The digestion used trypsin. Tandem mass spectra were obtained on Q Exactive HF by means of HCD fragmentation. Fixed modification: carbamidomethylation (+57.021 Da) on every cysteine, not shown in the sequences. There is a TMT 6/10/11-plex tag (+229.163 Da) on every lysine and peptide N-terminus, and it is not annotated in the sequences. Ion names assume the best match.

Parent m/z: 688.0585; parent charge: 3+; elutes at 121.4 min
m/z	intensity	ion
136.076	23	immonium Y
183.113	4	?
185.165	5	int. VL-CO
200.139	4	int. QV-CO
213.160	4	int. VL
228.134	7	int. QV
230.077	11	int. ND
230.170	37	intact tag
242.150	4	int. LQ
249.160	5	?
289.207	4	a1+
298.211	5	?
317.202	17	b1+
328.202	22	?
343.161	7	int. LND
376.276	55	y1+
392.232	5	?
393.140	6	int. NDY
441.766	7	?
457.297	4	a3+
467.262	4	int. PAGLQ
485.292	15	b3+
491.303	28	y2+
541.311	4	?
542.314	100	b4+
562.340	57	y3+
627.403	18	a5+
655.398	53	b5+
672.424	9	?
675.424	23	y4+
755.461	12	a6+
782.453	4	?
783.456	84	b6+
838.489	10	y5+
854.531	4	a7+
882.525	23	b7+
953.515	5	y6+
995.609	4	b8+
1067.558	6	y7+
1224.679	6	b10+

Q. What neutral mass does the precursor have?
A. 2061.154 Da. Working: subtract the proton mass 1.00728 from the m/z, then multiply by 3.

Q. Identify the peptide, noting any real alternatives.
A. {"SPAGLQVLNDYLADK": 0.99}

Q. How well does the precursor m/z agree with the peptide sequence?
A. Expected m/z 688.0577; deviation +1.2 ppm.

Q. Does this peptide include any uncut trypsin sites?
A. No.